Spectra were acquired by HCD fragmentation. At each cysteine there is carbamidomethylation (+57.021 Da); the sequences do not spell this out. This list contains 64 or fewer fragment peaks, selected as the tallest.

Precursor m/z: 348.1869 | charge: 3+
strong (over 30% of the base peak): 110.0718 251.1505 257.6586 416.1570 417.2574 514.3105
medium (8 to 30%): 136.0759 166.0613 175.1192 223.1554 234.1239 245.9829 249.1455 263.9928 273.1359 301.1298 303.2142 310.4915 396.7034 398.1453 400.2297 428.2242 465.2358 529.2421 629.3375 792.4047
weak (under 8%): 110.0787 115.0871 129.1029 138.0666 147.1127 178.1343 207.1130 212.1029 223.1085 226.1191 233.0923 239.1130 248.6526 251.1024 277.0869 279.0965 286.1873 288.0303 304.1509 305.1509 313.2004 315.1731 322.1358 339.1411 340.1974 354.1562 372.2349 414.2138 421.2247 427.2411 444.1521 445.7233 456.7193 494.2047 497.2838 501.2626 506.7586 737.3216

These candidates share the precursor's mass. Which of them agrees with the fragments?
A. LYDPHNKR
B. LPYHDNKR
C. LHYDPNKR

LHYDPNKR (C).

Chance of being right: 99%
Peak labels: 175.1192 is y1, 303.2142 is y2, 417.2574 is y3, 514.3105 is y4, 257.6586 is y4^2, 629.3375 is y5, 315.1731 is y5^2, 792.4047 is y6, 396.7034 is y6^2, 465.2358 is y7^2, 310.4915 is y7^3, 251.1505 is b2, 414.2138 is b3, 529.2421 is b4, 286.1873 is y2-17, 400.2297 is y3-17, 497.2838 is y4-17, 249.1455 is y4-17^2, 456.7193 is y7-17^2, 223.1554 is a2, 212.1029 is internal PN, 251.1024 is internal YD-28, 273.1359 is internal HY-28, 279.0965 is internal YD, 301.1298 is internal HY, 340.1974 is internal PNK, 416.1570 is internal HYD, 110.0718 is imm(H), 136.0759 is imm(Y)